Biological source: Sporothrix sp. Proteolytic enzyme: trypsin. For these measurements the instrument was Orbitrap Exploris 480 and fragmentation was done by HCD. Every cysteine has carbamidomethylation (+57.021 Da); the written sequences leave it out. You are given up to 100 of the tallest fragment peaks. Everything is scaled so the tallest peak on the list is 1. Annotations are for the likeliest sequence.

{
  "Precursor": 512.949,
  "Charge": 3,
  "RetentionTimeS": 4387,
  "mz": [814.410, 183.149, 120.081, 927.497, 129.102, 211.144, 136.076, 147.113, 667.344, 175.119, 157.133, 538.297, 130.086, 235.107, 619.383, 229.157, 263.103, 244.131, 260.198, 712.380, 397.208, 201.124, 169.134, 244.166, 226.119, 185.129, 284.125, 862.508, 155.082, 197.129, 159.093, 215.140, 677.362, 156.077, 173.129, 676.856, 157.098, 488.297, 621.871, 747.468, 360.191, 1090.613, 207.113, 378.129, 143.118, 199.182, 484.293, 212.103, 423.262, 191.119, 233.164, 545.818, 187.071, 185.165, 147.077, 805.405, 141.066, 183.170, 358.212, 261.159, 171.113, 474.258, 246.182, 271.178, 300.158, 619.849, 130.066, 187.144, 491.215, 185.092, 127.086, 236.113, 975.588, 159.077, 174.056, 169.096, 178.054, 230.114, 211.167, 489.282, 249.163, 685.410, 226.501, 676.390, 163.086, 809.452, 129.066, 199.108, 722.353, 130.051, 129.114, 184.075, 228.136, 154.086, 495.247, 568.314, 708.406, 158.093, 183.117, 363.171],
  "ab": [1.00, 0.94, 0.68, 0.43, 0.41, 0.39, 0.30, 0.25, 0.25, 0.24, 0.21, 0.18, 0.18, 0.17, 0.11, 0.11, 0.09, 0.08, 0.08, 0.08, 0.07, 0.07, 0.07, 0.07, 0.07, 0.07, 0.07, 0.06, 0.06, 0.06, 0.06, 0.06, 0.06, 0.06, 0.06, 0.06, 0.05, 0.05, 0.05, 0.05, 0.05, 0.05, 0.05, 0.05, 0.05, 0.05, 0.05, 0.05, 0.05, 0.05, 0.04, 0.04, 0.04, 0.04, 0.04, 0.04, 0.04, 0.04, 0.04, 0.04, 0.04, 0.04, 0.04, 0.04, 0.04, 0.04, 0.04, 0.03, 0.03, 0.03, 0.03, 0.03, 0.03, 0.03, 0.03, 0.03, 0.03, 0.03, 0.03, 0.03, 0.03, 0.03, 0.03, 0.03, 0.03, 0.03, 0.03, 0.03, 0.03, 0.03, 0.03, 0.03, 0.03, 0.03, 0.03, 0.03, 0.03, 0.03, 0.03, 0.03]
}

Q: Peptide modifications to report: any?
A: No reportable modification.

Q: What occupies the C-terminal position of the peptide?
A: Lysine, written K.

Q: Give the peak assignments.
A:
ion	m/z
y1	147.113
y2	260.198
y3	423.262
y5	619.383
y6	747.468
y7	862.508
y8	975.588
y8^2+	488.297
y9	1090.613
y9^2+	545.818
y11^2+	676.856
y12^2+	712.380
b2	185.129
b3	300.158
y1-H2O	129.102
y1-NH3	130.086
a2	157.133
internal PVY	360.191
internal DFD	378.129
internal DFDL	491.215
immonium F	120.081
immonium Y	136.076
y11^2+ M+1	677.362

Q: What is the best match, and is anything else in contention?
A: LADFDLDKPVYLK, high, 99%

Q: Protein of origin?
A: non-specific serine/threonine protein kinase (KIN2, A0ABP0CPE0, Sporothrix eucalyptigena), residues 862 to 874.

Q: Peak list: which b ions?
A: b2 and b3.